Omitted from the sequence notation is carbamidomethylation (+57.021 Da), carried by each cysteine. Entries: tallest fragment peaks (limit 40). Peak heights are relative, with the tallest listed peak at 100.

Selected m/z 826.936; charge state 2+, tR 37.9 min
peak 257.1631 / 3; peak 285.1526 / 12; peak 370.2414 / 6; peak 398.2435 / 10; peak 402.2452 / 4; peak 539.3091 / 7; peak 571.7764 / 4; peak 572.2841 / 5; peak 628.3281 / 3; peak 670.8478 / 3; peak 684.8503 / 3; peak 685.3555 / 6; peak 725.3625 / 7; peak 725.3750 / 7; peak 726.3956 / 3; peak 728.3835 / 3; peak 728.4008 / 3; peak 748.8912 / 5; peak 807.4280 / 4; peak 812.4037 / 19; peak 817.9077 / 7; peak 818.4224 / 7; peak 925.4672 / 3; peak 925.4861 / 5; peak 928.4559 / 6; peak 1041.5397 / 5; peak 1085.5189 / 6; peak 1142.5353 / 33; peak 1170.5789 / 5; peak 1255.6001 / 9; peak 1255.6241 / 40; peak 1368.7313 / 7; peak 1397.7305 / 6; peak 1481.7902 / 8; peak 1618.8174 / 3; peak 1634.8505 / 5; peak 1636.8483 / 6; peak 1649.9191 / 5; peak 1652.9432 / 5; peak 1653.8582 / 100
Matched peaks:
402.2452 y(3) +INR
539.3091 y(4) +H
725.3750 y(6) +GE
812.4037 y(7) +S
925.4861 y(8) +L
1085.5189 y(9) +C
1142.5353 y(10) +G
571.7764 y(10)++
1255.6241 y(11) +I
1368.7313 y(12) +I
684.8503 y(12)++
1481.7902 y(13) +L
285.1526 b(3) +GNL
398.2435 b(4) +I
728.3835 b(7) +IGC
257.1631 a(3)
818.4224 p-NH3++
Plausible peptides:
1) GNLIIGCLSGEHINR: confident, 99%
Theoretical neutral mass: 1651.8464 Da; Share of listed intensity explained: 46%; Backbone bonds with an ion: 10 of 14; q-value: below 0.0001; Observed mass: 1651.857 Da

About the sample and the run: The biological material was derived from Chryseobacterium nematophagum. The protease used was trypsin. For these measurements the instrument was timsTOF HT.